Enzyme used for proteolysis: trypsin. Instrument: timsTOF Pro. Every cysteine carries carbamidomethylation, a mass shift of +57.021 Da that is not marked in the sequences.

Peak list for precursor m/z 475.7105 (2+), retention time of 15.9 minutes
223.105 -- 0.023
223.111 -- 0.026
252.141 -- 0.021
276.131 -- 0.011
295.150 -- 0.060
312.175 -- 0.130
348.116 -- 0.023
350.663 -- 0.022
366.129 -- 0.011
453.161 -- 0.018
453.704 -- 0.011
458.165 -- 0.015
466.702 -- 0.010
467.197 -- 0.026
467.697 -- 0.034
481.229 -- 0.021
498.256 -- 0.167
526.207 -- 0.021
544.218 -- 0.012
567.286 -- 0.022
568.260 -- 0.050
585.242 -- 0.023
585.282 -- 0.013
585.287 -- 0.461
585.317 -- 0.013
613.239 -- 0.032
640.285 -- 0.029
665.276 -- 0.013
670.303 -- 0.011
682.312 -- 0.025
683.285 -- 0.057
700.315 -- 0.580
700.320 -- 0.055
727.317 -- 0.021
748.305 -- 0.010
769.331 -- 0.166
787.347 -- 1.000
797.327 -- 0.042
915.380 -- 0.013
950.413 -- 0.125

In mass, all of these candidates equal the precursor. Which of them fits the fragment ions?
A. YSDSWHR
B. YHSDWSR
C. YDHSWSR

The answer is A, YSDSWHR. b and y ions matched: 8 for A, 1 for B and 1 for C.

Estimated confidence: 99%
Ion assignments: 223.105 is a2 | 295.150 is y2-NH3 | 312.175 is y2 | 348.116 is b3-H2O | 350.663 is y5 2+ | 366.129 is b3 | 453.161 is b4 | 466.702 is parent-H2O 2+ | 467.197 is parent-NH3 2+ | 481.229 is y3-NH3 | 498.256 is y3 | 526.207 is internal-DSWH | 568.260 is y4-NH3 | 585.287 is y4 | 683.285 is y5-NH3 | 700.315 is y5 | 769.331 is y6-H2O | 787.347 is y6 | 950.413 is parent